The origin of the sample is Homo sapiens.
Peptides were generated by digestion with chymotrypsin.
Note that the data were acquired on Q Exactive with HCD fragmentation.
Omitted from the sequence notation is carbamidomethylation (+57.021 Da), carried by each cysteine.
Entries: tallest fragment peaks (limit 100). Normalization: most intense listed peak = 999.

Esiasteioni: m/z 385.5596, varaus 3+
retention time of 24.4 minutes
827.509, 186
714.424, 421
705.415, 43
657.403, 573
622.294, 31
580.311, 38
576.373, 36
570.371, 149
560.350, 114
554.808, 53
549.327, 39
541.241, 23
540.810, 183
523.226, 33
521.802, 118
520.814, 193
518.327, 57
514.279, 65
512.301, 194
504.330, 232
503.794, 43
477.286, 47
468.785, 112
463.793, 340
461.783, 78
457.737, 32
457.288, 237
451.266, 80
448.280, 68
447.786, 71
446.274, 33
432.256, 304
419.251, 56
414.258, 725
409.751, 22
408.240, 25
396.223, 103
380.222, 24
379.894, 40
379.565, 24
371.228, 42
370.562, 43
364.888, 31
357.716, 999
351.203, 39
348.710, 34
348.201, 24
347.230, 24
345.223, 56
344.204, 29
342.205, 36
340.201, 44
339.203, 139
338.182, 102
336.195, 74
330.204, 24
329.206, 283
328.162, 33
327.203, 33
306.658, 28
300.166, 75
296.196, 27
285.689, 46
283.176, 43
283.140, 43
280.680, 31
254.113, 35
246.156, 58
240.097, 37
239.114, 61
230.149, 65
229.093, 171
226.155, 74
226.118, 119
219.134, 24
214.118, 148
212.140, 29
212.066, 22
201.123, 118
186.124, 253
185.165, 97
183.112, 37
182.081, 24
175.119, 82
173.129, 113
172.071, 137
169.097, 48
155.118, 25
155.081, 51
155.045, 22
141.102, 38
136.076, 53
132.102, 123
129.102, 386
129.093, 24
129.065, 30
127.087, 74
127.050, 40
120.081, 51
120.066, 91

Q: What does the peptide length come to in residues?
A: It contains 12 residues.

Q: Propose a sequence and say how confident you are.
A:
#1 GGNVLGPKSVAR (near certain)

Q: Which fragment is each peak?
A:
y7^2	357.716
y8^2	414.258
y6	657.403
y7	714.424
y9^2	463.793
y4	432.256
y6^2	329.206
int. NV-CO	186.124
y10-NH3^2	512.301
y10^2	520.814
y8	827.509
y11-NH3^2	540.810
b3	229.093
int. NV	214.118
int. GN	172.071
y5	560.350
y1	175.119
a4	300.166
int. PK	226.155
int. GP-CO	127.087
y2	246.156
y3	345.223
int. GP	155.081
int. GPK	283.176
y11^2	549.327
y7-H2O^2	348.710
b4	328.162
int. NVL	327.203
y5^2	280.680
b3-NH3	212.066

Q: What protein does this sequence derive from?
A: Large ribosomal subunit protein eL8 (RPL7A, P62424), residues 238 to 249.

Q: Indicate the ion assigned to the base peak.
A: m/z 357.716 is due to y7^2, that is, the last 7 residues (GPKSVAR), charge 2+.

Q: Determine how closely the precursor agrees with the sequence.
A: Theory gives m/z 385.5595; the error is then +0.2 ppm.

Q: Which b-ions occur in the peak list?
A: b3 and b4.